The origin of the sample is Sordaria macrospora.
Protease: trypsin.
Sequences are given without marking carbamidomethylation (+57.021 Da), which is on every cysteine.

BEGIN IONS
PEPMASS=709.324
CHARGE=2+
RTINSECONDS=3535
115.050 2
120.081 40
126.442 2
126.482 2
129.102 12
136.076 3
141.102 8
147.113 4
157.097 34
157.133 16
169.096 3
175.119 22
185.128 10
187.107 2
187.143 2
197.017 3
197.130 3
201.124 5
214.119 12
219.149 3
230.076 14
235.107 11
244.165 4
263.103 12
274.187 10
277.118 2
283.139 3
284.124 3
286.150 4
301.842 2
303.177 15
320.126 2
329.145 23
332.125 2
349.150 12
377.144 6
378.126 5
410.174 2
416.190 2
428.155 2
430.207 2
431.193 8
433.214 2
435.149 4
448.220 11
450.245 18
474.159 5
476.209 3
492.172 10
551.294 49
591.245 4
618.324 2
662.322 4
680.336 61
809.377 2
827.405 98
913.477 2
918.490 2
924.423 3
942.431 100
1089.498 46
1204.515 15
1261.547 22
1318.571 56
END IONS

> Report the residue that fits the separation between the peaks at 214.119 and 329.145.
Observed 115.026, residue mass 115.027, matched to aspartate (D).

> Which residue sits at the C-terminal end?
Arginine (R).

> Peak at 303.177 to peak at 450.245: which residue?
The two peaks differ by 147.068; this matches phenylalanine (F), residue mass 147.068.

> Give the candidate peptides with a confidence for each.
VGGDFDFETFQR 99%

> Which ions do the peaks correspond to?
internal GG 115.050, immonium F 120.081, a2 129.102, b2 157.097, y1 175.119, b3 214.119, internal GGD 230.076, internal DF-CO 235.107, internal DF 263.103, internal FE 277.118, y2-NH3 286.150, y2 303.177, internal GDF 320.126, b4 329.145, internal GGDF 377.144, internal DFD 378.126, internal FDF 410.174, internal GDFD 435.149, a5 448.220, y3 450.245, b5 476.209, y4 551.294, b6 591.245, y5-H2O 662.322, y5 680.336, y6 827.405, y7-H2O 924.423, y7 942.431, y8 1089.498, y9 1204.515, y10 1261.547, y11 1318.571

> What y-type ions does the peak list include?
y1, y2, y3, y4, y5, y6, y7, y8, y9, y10 and y11.

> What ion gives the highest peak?
At m/z 942.431: y7, corresponding to the last 7 residues (DFETFQR), charge 1+.